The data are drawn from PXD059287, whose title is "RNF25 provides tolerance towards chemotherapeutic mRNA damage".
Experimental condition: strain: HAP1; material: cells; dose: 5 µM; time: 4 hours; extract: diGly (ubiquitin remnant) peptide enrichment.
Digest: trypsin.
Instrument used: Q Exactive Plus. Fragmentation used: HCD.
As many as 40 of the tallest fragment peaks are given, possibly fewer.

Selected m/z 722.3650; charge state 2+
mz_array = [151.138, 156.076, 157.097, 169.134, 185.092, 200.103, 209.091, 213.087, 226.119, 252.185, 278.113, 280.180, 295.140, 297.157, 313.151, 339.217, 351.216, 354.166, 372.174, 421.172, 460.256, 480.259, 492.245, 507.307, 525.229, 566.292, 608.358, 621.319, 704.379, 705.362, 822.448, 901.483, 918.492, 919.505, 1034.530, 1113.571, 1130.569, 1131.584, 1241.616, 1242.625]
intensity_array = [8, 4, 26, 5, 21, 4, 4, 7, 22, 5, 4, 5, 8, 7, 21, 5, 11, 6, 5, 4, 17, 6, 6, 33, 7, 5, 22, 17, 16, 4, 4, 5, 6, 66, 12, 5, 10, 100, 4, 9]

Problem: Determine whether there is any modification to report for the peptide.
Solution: Yes, it is modified: a SILAC label on K14.

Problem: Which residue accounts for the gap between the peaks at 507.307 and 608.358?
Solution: Difference 101.051, in line with threonine (T) (residue mass 101.048).

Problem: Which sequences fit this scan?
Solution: SPQPDPVDTPASTK[Label:2H(4)] - 0.99

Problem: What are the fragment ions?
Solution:
m/z 151.138: y1
m/z 157.097: a2
m/z 185.092: b2
m/z 213.087: internal-PD
m/z 226.119: internal-PQ
m/z 252.185: y2
m/z 295.140: b3-H2O
m/z 313.151: b3
m/z 339.217: y3
m/z 460.256: y9^2
m/z 507.307: y5
m/z 525.229: b5
m/z 566.292: y11^2
m/z 608.358: y6
m/z 621.319: y12-H2O^2
m/z 705.362: y7-H2O
m/z 822.448: y8
m/z 901.483: y9-H2O
m/z 919.505: y9
m/z 1034.530: y10
m/z 1113.571: y11-H2O
m/z 1131.584: y11
m/z 1241.616: y12-H2O
m/z 1242.625: y12-NH3

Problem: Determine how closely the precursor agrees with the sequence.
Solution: -2.5 ppm, based on a calculated m/z of 722.3668.